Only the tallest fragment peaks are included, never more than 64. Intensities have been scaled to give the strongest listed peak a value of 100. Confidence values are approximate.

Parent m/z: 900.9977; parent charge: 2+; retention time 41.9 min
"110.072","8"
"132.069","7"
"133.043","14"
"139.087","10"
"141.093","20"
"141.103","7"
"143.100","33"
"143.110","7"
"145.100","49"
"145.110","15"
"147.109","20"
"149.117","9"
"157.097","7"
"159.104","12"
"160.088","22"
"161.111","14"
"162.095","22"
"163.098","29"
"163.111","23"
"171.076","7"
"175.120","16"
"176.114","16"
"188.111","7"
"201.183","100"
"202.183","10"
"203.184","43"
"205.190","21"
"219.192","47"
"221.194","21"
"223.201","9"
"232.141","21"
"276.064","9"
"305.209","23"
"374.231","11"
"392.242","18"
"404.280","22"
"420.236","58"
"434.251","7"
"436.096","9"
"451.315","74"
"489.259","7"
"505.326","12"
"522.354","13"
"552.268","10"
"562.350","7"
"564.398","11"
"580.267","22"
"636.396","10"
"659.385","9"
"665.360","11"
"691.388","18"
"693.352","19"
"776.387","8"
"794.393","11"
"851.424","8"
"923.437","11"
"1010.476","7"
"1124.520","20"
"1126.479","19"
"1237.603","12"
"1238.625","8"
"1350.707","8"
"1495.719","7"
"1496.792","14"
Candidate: (itraq8)-DC(cam)LTESNLIK(itraq8)
Probability: 0.99
Modifications: an iTRAQ 8-plex tag on the N-terminus, carbamidomethylation on C2 and an iTRAQ 8-plex tag on K10 | Monoisotopic mass: 1799.9913 Da | Precursor error: -5.8 ppm | Share of listed intensity explained: 31% | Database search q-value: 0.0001 | From protein: Protein-glutamine gamma-glutamyltransferase 2 (TGM2, P21980) | Order taken from the database: none
Peaks accounted for: 451.315 -> y1 | 564.398 -> y2 | 691.388 -> y9^2 | 420.236 -> b1 | 580.267 -> b2 | 693.352 -> b3 | 794.393 -> b4 | 923.437 -> b5 | 1010.476 -> b6 | 1124.520 -> b7 | 1237.603 -> b8 | 1350.707 -> b9 | 776.387 -> b4-H2O | 392.242 -> a1 | 552.268 -> a2 | 665.360 -> a3 | 133.043 -> C(cam) immonium | 305.209 -> tag ion

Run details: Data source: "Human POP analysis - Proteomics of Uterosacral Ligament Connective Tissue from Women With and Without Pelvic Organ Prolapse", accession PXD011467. The sample was obtained from Homo sapiens. The sample: material: uterosacral ligament connective tissue. The digesting enzyme was trypsin. Recorded on Q Exactive.